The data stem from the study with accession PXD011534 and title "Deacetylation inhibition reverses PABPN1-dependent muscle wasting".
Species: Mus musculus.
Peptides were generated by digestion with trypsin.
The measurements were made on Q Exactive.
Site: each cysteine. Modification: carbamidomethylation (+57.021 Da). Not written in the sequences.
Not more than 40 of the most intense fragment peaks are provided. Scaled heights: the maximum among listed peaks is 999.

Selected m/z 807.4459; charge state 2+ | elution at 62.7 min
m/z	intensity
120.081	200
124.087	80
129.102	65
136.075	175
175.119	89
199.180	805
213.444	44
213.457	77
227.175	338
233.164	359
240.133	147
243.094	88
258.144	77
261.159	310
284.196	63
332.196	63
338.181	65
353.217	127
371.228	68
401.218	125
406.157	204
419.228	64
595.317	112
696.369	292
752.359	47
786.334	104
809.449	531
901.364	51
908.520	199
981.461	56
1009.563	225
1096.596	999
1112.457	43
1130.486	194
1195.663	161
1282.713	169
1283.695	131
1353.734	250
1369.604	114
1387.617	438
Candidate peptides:
1. FLASVSTVLTSK[Acetyl]YR, 0.50
2. FIASVSTVLTSK[Acetyl]YR, 0.50
I/L variants: identical fragment masses.
Observed mass: 1612.877 Da
Annotation under the best match: 120.081 imm(F); 136.075 imm(Y); 175.119 y1; 233.164 a2; 240.133 internal SK[Acetyl]-H2O; 258.144 internal SK[Acetyl]; 261.159 b2; 332.196 b3; 338.181 y2; 371.228 internal LASV; 401.218 b4-H2O; 419.228 b4; 595.317 y4; 696.369 y5; 809.449 y6; 908.520 y7; 1009.563 y8; 1096.596 y9; 1195.663 y10; 1353.734 y12